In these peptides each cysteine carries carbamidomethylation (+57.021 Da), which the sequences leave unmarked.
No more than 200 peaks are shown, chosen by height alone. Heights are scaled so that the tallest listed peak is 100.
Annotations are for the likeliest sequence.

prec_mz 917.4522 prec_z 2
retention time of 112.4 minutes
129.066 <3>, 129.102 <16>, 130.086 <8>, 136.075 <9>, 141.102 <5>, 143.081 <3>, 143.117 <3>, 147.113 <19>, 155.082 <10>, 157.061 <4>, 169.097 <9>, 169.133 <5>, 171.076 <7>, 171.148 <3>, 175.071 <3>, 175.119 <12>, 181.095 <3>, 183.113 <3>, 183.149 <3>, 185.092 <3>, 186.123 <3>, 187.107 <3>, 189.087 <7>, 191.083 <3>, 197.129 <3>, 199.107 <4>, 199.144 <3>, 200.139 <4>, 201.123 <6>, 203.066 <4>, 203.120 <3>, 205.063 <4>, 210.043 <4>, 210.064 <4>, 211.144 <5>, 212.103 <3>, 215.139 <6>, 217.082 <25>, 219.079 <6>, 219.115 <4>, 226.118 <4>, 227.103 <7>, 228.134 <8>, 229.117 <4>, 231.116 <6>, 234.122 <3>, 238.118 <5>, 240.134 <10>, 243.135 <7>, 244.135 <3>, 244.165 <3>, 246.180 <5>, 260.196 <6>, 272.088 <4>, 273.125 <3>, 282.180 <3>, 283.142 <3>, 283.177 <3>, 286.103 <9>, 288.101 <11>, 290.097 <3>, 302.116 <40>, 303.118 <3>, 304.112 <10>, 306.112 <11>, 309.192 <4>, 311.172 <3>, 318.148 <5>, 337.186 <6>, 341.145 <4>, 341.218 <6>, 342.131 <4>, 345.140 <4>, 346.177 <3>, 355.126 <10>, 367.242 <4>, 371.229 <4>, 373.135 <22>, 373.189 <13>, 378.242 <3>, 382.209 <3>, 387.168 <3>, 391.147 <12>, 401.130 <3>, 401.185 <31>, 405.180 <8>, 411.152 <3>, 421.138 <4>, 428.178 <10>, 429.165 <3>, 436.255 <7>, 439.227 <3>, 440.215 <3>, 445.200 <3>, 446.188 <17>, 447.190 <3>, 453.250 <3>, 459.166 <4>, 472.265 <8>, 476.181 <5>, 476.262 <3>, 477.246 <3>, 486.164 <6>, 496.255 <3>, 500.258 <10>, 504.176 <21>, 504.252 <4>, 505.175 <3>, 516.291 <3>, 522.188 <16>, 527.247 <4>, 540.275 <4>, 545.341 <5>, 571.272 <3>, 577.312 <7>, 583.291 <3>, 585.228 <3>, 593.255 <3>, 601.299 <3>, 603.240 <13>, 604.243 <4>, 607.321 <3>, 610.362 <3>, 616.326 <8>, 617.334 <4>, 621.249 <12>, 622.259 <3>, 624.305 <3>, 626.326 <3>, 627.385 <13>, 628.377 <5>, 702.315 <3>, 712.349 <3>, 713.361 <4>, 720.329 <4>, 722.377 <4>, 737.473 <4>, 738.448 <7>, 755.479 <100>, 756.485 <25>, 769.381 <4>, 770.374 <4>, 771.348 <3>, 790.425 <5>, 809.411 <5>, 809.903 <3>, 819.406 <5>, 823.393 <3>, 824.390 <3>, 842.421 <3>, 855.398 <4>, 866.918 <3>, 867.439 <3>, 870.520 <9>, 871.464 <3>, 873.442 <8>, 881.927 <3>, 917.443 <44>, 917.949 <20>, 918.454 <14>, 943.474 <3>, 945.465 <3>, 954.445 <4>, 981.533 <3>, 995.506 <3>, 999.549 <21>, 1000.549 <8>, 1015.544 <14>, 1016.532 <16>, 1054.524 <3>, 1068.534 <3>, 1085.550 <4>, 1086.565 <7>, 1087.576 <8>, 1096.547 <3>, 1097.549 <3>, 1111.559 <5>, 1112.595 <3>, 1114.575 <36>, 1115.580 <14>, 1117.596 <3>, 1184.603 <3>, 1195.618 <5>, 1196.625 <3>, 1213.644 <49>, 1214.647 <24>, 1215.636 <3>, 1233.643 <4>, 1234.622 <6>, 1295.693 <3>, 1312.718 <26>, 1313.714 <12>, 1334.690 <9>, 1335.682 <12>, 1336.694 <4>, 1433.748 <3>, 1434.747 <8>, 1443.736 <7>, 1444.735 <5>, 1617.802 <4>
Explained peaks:
129.102  y1-H2O
130.086  y1-NH3
147.113  y1
157.061  SS-H2O internal
171.148  VV-CO internal
175.071  SS internal
183.149  PL-CO internal
189.087  a2
191.083  SM-CO internal
199.144  VV internal
203.066  DS internal
203.120  MV-CO internal
211.144  PL internal
215.139  EL-CO internal
217.082  b2
219.079  SM internal
231.116  MV internal
243.135  EL internal
244.135  EL internal M+1
260.196  y2
272.088  DSS-H2O internal
286.103  b3-H2O
288.101  SSM-H2O internal
290.097  DSS internal
304.112  b3
306.112  SSM internal
318.148  SMV internal
342.131  EDP internal
371.229  y3-H2O
373.135  b4-H2O
391.147  b4
405.180  SSMV internal
421.138  DSSM internal
504.176  b5-H2O
505.175  b5-H2O M+1
522.188  b5
545.341  y4
603.240  b6-H2O
604.243  b6-H2O M+1
607.321  y10²⁺
621.249  b6
702.315  b7-H2O
720.329  b7
722.377  y12²⁺
737.473  y6-H2O
738.448  y6-NH3
755.479  y6
756.485  y6 M+1
809.411  y14²⁺
866.918  y15²⁺
917.443  prec²⁺
917.949  prec²⁺ M+1
918.454  prec²⁺ M+2
981.533  y8-H2O
999.549  y8
1000.549  y8 M+1
1114.575  y9
1115.580  y9 M+1
1195.618  y10-H2O
1196.625  y10-H2O M+1
1213.644  y10
1214.647  y10 M+1
1295.693  y11-NH3
1312.718  y11
1313.714  y11 M+1
1443.736  y12
1444.735  y12 M+1
1617.802  y14
Match: TDSSMVVDEDPLRELK
Probability: 99%
Competing matches: none in contention
Formula: C76H128N20O30S; Intensity explained: 53%; Observed mass: 1832.890 Da; Residues the ladder does not order: E9-D10, P11-L12, R13-E14

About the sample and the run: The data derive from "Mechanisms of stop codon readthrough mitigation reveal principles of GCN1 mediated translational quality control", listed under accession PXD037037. Species in the dataset: Caenorhabditis elegans and Homo sapiens. The peptides come from proteins digested with trypsin. Fragmentation was carried out by HCD, with Q Exactive HF as the instrument.